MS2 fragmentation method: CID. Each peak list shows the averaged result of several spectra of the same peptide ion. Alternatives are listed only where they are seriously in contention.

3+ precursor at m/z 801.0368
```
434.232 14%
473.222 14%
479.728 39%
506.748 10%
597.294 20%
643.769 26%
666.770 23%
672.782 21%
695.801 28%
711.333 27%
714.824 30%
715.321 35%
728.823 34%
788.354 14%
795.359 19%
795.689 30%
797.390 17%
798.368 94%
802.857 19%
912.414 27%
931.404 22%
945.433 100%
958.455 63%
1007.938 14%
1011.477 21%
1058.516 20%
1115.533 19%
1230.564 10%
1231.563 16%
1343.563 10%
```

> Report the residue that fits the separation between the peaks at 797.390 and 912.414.
Subtraction gives 115.024, which matches the residue mass of aspartate (D) (115.027).

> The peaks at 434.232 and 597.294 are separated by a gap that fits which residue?
The separation is 163.062, consistent with tyrosine (Y) at residue mass 163.063.

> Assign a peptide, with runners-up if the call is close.
YNKPFFDVC(cam)DGLFSNYTWK
Confidence: 0.99
Other candidates: none

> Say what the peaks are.
* 434.232 = y3
* 473.222 = y7++
* 597.294 = y4
* 643.769 = b10++
* 695.801 = y11++
* 711.333 = y5
* 728.823 = b12++
* 795.359 = precursor-NH3+++
* 795.689 = precursor-NH3+++ 13C
* 797.390 = b6
* 798.368 = y6
* 802.857 = y13++
* 912.414 = b7
* 945.433 = y7
* 1011.477 = b8
* 1058.516 = y8
* 1115.533 = y9
* 1230.564 = y10
* 1343.563 = b11